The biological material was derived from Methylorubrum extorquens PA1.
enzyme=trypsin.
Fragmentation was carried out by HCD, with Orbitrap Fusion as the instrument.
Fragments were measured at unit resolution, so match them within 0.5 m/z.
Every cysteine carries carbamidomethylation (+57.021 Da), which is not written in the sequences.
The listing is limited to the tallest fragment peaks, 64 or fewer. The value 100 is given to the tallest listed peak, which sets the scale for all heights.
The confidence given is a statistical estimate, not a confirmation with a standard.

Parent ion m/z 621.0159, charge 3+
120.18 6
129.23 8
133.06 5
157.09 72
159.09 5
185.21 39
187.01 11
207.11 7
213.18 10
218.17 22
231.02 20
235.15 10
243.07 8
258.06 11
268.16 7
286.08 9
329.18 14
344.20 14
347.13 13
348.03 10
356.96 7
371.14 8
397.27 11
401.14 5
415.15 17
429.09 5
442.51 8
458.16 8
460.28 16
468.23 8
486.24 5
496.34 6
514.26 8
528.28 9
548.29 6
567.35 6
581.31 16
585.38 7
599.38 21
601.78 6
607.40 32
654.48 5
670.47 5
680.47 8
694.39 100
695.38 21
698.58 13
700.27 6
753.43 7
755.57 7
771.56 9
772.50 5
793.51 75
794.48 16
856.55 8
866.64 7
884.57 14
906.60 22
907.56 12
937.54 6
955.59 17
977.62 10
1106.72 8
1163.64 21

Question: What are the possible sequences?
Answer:
  AITELAVGEALVSFLEAK: 0.99

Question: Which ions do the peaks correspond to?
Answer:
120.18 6 imm. F
129.23 8 y1-18
133.06 5 unassigned
157.09 72 a2
159.09 5 unassigned
185.21 39 b2
187.01 11 unassigned
207.11 7 unassigned
213.18 10 unassigned
218.17 22 y2
231.02 20 unassigned
235.15 10 unassigned
243.07 8 unassigned
258.06 11 unassigned
268.16 7 b3-18
286.08 9 b3
329.18 14 y3-18
344.20 14 unassigned
347.13 13 y3
348.03 10 unassigned
356.96 7 unassigned
371.14 8 unassigned
397.27 11 b4-18 or y7(2+)
401.14 5 unassigned
415.15 17 b4
429.09 5 unassigned
442.51 8 unassigned
458.16 8 unassigned
460.28 16 y4
468.23 8 unassigned
486.24 5 unassigned
496.34 6 unassigned
514.26 8 unassigned
528.28 9 b5
548.29 6 unassigned
567.35 6 unassigned
581.31 16 b6-18
585.38 7 unassigned
599.38 21 b6
601.78 6 unassigned
607.40 32 y5
654.48 5 unassigned
670.47 5 a7
680.47 8 b7-18
694.39 100 y6
695.38 21 y6+i
698.58 13 b7
700.27 6 unassigned
753.43 7 unassigned
755.57 7 b8
771.56 9 unassigned
772.50 5 unassigned
793.51 75 y7
794.48 16 y7+i
856.55 8 unassigned
866.64 7 unassigned
884.57 14 b9
906.60 22 y8
907.56 12 y8+i
937.54 6 b10-18
955.59 17 b10
977.62 10 y9
1106.72 8 y10
1163.64 21 y11

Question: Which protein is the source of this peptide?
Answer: DUF853 family protein (KEC54_25410, A0AAX3WDR9), residues 357 to 374 (not unique: other genes encoding it, 2).

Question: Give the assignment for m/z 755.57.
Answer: m/z: 755.57 | Ion: b8 | Description: the first 8 residues (AITELAVG), charge 1+

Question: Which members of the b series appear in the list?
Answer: b2, b3, b4, b5, b6, b7, b8, b9 and b10.